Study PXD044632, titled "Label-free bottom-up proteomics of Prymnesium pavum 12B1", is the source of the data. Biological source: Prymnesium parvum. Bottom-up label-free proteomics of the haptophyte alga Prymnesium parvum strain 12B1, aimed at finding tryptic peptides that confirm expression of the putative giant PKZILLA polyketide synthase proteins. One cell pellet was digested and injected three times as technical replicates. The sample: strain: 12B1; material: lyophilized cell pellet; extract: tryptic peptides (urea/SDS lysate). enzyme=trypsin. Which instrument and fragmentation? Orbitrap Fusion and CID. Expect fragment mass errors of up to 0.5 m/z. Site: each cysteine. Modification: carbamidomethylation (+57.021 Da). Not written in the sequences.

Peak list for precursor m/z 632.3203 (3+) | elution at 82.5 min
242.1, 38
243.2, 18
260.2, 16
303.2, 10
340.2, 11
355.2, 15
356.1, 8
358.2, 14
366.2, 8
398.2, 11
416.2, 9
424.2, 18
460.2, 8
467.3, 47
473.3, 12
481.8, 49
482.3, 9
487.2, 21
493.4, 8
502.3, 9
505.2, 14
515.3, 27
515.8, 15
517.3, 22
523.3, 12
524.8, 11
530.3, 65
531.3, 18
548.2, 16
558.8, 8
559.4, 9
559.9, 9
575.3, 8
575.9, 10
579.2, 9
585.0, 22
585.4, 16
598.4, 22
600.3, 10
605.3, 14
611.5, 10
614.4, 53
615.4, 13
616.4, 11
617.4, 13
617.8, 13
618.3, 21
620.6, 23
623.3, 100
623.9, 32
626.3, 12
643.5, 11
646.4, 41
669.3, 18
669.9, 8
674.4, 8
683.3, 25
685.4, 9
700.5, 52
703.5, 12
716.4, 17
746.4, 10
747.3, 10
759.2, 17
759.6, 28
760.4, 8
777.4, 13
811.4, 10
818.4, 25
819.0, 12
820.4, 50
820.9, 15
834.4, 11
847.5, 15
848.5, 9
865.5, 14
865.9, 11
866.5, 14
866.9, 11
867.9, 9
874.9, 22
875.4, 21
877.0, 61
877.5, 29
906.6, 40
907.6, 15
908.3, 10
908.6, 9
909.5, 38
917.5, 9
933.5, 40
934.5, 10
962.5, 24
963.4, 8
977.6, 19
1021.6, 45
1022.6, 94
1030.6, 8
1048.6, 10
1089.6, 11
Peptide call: AAIDKYDGVDM(ox)GLGNVLK (99%)
Monoisotopic mass: 1893.9506 Da
Precursor error: -6.1 ppm
Bond coverage: 13 of 17
Protein match: RRM domain-containing protein (AB1Y20_019138, A0AB34JTH0)
Location: 251-268
Species: Prymnesium parvum
Measured neutral mass: 1893.939 Da
Stretches of unproven order: D4-Y6, N15-V16
Marked peaks: 242.1 [y2-H2O]; 260.2 [y2]; 467.3 [b9^2]; 473.3 [y4]; 481.8 [y9^2]; 524.8 [b10^2]; 530.3 [y5]; 559.9 [y11^2]; 598.4 [b11^2]; 617.4 [y12^2]; 643.5 [y6]; 674.4 [b13-H2O^2]; 700.5 [y7]; 777.4 [b7]; 818.4 [b16^2]; 820.4 [y15^2]; 834.4 [b8]; 847.5 [y8]; 848.5 [y8 iso1]; 874.9 [b17^2]; 877.0 [y16^2]; 933.5 [b9]; 934.5 [b9 iso1]; 962.5 [y9]; 963.4 [y9 iso1]; 1030.6 [b10-H2O]; 1048.6 [b10]